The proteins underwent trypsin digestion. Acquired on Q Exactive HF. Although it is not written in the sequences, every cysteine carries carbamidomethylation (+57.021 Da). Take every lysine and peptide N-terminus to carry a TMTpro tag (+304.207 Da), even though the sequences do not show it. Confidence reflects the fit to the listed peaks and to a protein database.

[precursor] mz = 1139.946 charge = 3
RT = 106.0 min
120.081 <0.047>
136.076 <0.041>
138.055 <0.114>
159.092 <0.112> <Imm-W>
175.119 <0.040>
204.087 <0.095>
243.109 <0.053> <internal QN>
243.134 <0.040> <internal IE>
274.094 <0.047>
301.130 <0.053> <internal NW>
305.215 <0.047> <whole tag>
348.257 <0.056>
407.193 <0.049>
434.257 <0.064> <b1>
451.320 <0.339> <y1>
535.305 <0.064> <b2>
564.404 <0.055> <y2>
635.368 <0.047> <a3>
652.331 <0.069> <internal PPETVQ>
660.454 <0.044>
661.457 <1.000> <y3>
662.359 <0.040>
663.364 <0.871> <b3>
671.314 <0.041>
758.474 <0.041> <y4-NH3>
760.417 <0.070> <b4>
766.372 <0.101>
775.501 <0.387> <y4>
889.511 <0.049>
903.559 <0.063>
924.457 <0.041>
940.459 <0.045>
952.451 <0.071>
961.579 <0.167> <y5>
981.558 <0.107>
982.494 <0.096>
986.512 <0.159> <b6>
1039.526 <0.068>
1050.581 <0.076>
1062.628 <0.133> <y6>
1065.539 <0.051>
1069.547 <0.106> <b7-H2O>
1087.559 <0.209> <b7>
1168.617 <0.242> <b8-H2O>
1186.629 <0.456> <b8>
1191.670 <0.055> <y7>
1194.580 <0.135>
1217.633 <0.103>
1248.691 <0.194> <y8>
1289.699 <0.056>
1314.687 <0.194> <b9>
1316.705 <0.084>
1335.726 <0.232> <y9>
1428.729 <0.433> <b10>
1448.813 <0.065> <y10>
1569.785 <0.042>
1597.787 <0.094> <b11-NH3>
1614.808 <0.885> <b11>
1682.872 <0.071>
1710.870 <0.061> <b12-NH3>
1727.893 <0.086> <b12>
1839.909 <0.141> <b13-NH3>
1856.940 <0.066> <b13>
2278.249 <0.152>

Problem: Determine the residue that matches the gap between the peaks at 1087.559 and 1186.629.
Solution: The spacing comes out at 99.070. That corresponds to valine (V), residue mass 99.068.

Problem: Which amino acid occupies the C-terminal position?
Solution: K = lysine.

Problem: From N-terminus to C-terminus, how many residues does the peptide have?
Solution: The peptide has 24 residues.

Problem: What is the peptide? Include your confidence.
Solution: ETQPPETVQNWIELLSGETWNPLK (high)

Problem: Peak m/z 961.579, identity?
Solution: m/z 961.579, ion y5, the last 5 residues (WNPLK), charge 1+.

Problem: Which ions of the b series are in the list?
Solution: b1, b2, b3, b4, b6, b7, b8, b9, b10, b11, b12 and b13.

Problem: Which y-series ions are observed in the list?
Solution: y1, y2, y3, y4, y5, y6, y7, y8, y9 and y10.

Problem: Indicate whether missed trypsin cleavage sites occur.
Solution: None were missed.